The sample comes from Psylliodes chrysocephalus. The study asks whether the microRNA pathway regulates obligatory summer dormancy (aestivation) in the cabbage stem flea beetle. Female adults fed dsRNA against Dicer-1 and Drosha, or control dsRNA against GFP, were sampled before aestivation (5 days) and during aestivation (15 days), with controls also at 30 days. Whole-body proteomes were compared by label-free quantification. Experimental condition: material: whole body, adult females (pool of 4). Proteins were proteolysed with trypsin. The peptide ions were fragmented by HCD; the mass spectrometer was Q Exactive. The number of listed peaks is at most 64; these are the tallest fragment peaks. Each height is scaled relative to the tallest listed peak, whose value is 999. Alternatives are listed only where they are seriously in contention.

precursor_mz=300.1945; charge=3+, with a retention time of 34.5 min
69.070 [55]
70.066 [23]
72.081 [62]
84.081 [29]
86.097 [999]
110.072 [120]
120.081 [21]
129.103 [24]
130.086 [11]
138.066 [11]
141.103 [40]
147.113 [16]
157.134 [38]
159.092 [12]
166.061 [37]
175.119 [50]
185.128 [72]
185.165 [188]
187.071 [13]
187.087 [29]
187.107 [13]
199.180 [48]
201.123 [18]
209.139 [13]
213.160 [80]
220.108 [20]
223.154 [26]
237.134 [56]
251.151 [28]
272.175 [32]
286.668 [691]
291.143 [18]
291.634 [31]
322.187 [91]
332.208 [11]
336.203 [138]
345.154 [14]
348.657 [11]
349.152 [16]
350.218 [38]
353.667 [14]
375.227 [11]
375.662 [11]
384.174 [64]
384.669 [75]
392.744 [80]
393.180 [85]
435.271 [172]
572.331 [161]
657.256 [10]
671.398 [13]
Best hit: KVVHFIR
P(correct): 65%
Next best: something unlisted (prob. 35%)
Observed mass: 897.562 Da
Peak annotations:
* 72.08 = Imm-V
* 84.08 = Imm-K-17
* 86.10 = Imm-L/I
* 110.07 = Imm-H
* 120.08 = Imm-F
* 175.12 = y(1)
* 209.14 = internal VH-28
* 237.13 = internal VH
* 286.67 = y(4)^2
* 336.20 = y(5)^2
* 435.27 = y(3)
* 572.33 = y(4)
* 671.40 = y(5)